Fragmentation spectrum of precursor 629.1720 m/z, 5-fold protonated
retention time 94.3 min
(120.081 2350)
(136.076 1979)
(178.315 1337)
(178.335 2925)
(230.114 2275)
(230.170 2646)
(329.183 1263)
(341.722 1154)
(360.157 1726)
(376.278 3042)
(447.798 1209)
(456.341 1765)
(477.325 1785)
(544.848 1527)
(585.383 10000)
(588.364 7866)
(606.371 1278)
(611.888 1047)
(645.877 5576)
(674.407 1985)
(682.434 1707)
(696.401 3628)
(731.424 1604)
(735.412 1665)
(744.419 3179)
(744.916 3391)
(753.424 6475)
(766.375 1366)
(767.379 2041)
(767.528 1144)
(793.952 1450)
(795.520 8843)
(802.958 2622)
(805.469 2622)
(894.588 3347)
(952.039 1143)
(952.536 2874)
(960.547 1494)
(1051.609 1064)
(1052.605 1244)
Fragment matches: 376.278 [y1] | 674.407 [y4] | 731.424 [y5] | 544.848 [y6^2+] | 588.364 [y7^2+] | 645.877 [y8^2+] | 696.401 [y9^2+] | 753.424 [y10^2+] | 802.958 [y11^2+] | 960.547 [y14^2+] | 456.341 [b2] | 585.383 [b3] | 682.434 [b4] | 795.520 [b5] | 894.588 [b6] | 744.419 [y10-H2O^2+] | 744.916 [y10-NH3^2+] | 793.952 [y11-H2O^2+] | 952.039 [y14-NH3^2+] | 767.528 [a5] | 230.114 [int(TQ)] | 329.183 [int(VTQ)] | 230.170 [tag ion]
Peptide call: [+229.1629]-LLEPLVTQVTTLVNTN[+0.9840]SK[+229.1629]GPSNK[+229.1629]
ID confidence: 95%
Molecular formula: C131[13C]12H244N31[15N]3O43
Share of listed intensity explained: 72%
Cleavages seen: 15 of 22
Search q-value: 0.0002
Organism: Homo sapiens
Measured neutral mass: 3140.824 Da
Stretches of unproven order: L1-L2, T7-V9, T10-L12, P20-N22

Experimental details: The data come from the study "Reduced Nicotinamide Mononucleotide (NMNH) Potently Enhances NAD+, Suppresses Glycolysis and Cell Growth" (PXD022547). Taxonomy: Homo sapiens. Conditions of this sample: material: cultured cells. The proteins were cleaved with trypsin. Measured on Orbitrap Fusion Lumos (HCD).